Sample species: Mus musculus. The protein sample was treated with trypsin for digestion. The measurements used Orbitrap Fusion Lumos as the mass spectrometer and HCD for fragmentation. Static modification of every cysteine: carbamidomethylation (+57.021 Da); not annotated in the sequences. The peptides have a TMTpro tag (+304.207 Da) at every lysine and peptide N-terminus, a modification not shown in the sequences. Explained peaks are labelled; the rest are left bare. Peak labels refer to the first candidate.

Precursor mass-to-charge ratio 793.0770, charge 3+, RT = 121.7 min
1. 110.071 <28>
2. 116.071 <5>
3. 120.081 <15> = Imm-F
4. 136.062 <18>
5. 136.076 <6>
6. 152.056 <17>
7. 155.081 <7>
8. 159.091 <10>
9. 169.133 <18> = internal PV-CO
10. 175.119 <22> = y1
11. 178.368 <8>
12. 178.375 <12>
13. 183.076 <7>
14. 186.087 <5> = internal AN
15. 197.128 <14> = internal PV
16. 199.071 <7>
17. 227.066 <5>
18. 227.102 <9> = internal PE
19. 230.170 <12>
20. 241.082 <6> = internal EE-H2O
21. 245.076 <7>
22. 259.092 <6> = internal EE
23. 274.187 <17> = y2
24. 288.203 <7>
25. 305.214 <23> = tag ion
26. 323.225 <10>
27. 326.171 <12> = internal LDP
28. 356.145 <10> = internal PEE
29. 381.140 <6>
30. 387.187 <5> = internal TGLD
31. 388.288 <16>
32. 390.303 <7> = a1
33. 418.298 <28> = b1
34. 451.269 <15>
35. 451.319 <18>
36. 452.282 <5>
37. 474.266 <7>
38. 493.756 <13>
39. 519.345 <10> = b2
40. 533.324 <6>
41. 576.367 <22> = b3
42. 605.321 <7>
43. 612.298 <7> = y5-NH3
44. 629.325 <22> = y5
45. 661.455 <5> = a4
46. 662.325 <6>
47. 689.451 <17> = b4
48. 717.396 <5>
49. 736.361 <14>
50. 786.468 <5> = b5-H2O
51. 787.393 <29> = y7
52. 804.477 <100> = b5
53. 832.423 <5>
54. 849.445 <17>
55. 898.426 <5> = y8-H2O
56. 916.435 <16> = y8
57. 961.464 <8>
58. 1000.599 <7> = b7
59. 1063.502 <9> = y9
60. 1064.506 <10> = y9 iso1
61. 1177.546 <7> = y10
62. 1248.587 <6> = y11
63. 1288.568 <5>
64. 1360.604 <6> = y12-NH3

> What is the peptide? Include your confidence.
{"ITGLDPVEANFEGTPEEVR": "99%"}